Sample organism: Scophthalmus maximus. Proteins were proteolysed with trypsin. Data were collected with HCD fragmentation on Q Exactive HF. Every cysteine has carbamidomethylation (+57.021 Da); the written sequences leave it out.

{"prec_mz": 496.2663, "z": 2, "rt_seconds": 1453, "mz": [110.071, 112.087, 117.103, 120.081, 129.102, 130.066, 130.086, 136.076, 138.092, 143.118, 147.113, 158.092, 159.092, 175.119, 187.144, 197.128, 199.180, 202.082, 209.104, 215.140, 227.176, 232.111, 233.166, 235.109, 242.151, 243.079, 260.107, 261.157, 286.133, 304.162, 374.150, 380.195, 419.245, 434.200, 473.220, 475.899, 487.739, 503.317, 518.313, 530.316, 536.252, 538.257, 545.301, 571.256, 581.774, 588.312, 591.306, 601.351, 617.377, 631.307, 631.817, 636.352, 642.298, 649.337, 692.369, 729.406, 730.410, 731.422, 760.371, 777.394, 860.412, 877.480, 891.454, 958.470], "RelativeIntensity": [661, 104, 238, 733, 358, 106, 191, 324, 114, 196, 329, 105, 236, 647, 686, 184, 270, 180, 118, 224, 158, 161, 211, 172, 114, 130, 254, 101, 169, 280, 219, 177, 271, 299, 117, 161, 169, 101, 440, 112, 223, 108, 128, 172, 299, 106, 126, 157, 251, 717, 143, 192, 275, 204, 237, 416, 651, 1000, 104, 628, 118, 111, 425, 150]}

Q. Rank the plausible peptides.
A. TIQLTMER [0.98]

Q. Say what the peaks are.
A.
R-NH3 immonium	112.087
y1-NH3+	158.092
y1+	175.119
a2+	187.144
b2-H2O+	197.128
b2+	215.140
y2+	304.162
y6-H2O++	380.195
y4+	536.252
y5+	649.337
y6-NH3+	760.371
y6+	777.394

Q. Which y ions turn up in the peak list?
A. y1, y2, y4, y5 and y6.